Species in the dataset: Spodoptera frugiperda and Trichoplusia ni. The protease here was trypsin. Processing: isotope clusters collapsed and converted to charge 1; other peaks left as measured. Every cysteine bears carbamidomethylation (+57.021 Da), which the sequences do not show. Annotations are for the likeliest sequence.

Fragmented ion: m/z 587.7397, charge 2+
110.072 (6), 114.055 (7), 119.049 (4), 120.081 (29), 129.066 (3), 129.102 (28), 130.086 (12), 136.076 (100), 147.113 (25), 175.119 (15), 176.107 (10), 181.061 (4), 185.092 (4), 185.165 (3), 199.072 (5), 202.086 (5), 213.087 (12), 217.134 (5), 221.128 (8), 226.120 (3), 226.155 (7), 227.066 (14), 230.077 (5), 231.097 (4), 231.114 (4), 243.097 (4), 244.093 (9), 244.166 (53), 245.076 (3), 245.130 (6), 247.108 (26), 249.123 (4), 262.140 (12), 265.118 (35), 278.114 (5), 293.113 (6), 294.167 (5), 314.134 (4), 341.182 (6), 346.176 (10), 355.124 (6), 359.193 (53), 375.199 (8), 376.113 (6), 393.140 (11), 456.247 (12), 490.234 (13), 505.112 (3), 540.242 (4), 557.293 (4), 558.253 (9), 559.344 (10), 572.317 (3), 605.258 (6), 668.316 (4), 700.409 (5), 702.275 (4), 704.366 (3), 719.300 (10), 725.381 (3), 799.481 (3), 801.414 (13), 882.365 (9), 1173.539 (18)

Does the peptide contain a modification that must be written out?
No modification to report.

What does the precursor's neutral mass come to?
Neutral mass = 2 × (m/z − 1.00728) = 1173.465 Da.

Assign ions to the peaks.
136.076: immonium Y
359.193: y3
265.118: a2
129.102: y1-H2O
147.113: y1
490.234: y4
130.086: y1-NH3
262.140: y2
393.140: internal-YND
719.300: y6
882.365: y7
341.182: y3-H2O
293.113: b2
605.258: y5
702.275: y6-NH3

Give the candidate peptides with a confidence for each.
EYYNDMPDK (near certain, 99%)